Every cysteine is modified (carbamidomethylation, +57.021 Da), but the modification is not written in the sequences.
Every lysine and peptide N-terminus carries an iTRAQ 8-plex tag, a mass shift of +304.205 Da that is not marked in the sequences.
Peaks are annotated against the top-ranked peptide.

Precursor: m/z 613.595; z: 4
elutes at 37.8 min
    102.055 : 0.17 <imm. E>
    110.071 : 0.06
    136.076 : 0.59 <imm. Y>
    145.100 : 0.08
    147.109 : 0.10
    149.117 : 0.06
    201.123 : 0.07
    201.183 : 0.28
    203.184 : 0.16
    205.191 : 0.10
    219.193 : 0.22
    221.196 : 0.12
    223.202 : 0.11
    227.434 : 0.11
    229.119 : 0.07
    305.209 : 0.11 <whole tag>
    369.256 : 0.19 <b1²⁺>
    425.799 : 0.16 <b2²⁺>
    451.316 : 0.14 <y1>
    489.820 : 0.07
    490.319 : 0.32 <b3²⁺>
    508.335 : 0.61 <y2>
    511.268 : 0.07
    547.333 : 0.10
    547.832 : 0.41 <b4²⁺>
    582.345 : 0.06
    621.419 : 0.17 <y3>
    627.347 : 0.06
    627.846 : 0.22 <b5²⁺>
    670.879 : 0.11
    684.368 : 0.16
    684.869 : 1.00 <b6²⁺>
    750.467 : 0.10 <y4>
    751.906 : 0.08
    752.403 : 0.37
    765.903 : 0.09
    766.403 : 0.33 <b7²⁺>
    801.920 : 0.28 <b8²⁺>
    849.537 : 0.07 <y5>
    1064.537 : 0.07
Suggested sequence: KLEN(deam)CNYAVELGK 90% / KIEN(deam)CNYAVELGK 5%
I/L variants: identical fragment masses.
Modified residues: deamidation on N4 | Chemical formula: C87[13C]21H179N26[15N]3O32S | Share of listed intensity explained: 64% | Backbone bonds with an ion: 12 of 12 | Measured neutral mass: 2450.351 Da

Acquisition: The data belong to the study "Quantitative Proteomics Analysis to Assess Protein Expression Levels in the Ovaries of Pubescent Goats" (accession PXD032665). Taxonomy: Capra hircus. Sample details: strain: Anhui white goat; material: ovary; itraq mix: prepubertal and pubertal ovaries. Digestion of the proteins employed trypsin. Data were collected on Q Exactive HF.